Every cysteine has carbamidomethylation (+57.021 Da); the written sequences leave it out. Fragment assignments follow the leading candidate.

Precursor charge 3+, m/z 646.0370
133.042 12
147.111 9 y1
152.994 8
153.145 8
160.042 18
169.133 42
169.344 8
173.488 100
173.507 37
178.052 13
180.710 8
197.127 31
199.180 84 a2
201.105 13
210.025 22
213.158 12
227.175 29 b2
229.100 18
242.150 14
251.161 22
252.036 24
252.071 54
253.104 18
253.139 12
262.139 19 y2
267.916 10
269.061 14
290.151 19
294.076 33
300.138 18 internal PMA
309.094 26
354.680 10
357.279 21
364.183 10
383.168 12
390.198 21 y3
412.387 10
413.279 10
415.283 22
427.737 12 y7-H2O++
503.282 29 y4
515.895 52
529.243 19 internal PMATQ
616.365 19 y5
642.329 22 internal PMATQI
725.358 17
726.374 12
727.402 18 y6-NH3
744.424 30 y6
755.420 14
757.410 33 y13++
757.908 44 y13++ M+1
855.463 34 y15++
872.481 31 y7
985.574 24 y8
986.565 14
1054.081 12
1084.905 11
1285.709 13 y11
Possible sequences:
  LIPVPMATQIQQLLQDK | 99%
Calculated monoisotopic mass: 1935.0863 Da | Precursor mass error: +1.5 ppm | Matched intensity: 38% | Bonds covered: 11 of 16 | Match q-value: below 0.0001 | Neutral mass: 1935.089 Da | Stretches of unproven order: P3-V4, P5-M6, A7-Q9

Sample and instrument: This one is from Mus musculus. Cells lysed in 4% sodium deoxycholate, reduced with DTT, alkylated with iodoacetamide, trypsin digested overnight, SDC removed by TFA precipitation, desalted on Oasis HLB µElution plate; LC-MS/MS on Orbitrap Fusion Lumos. Cleavage enzyme: trypsin. Fragmentation was carried out by HCD, with Orbitrap Fusion Lumos as the instrument.